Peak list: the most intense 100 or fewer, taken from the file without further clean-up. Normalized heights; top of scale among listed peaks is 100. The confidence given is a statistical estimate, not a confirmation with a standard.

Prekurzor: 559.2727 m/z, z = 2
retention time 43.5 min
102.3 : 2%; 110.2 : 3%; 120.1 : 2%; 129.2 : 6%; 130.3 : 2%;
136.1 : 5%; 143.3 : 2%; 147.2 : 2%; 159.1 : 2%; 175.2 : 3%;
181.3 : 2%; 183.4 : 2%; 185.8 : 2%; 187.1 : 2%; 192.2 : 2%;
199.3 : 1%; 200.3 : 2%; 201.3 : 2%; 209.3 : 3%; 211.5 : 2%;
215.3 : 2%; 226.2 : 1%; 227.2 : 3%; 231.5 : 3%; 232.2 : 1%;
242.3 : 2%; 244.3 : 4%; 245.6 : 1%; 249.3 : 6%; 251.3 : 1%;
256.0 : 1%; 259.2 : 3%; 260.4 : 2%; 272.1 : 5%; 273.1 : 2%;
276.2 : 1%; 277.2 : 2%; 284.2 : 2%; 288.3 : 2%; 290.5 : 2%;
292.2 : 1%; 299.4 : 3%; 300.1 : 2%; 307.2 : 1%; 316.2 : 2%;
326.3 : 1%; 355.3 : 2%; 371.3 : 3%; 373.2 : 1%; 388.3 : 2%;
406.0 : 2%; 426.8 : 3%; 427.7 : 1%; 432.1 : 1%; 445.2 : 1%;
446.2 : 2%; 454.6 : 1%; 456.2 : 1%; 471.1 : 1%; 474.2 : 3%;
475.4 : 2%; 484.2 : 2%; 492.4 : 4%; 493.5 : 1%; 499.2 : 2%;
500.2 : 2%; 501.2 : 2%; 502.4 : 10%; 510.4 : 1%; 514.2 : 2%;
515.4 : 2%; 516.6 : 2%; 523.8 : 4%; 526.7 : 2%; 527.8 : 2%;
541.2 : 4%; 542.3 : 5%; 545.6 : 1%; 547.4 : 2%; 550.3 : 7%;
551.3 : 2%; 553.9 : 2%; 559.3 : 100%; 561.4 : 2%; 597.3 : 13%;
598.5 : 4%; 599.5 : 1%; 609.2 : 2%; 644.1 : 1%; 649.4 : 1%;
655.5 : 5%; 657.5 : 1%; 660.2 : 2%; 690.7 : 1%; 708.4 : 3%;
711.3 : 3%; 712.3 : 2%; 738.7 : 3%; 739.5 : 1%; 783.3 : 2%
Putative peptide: EFENPEVPR at M+1
Certainty: 0.90
Modified residues: none
Monoisotopic mass: 1115.5247 Da
Matched intensity: 14%
Bond coverage: 7 of 8
Assignments:
- y5, 597.3
- a2, 249.3
- y2, 272.1
- y5 isotope, 598.5
- b2-H2O, 259.2
- y1, 175.2
- y6, 711.3
- y3, 371.3
- immonium F, 120.1
- y4, 500.2
- b2, 277.2
- b3, 406.0

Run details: In terms of species, the sample is from Mus musculus. The sample: material: retina; genotype: RhoP23H/WT heterozygous; health: retinitis pigmentosa model (autosomal dominant). The protease here was trypsin. Data were collected with HCD fragmentation on Orbitrap Fusion Lumos. Fragment tolerance: 0.5 m/z.